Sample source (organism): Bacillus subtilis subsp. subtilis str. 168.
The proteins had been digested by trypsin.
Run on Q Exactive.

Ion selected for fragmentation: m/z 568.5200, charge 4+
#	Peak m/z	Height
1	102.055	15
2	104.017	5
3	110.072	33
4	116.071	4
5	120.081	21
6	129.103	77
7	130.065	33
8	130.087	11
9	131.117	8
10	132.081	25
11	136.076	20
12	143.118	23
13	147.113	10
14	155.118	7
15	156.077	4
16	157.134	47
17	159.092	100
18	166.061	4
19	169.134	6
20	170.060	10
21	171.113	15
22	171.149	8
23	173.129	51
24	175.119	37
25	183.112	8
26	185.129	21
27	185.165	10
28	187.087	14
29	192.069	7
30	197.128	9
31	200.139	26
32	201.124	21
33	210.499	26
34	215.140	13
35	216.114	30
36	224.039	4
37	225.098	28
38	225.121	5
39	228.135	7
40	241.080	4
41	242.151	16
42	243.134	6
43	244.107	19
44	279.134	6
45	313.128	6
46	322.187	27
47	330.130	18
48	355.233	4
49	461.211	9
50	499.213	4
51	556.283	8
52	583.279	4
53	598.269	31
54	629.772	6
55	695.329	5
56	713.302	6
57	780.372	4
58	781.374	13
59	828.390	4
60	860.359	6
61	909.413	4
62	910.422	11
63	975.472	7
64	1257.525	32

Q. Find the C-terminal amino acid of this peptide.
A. It is arginine (R).

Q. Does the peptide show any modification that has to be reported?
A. Negative.

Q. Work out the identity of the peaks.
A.
  175.119 y1
  461.211 y4
  598.269 y5
  713.302 y6
  860.359 y7
  499.213 y8++
  1257.525 y10
  171.113 b2
  556.283 b10++
  828.390 b14-H2O++
  143.118 a2
  330.130 internal-EEA
  102.055 imm(E)
  110.072 imm(H)
  120.081 imm(F)
  136.076 imm(Y)
  159.092 imm(W)

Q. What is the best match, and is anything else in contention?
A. LGWSLEEAKPYHFDHNGDR
Confidence: secure, 99%

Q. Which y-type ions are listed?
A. y1, y4, y5, y6, y7, y8 and y10.

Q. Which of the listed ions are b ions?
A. b2 and b10.

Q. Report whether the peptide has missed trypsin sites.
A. Count: 0.

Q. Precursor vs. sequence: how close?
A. Calculated m/z: 568.5199; error: +0.2 ppm.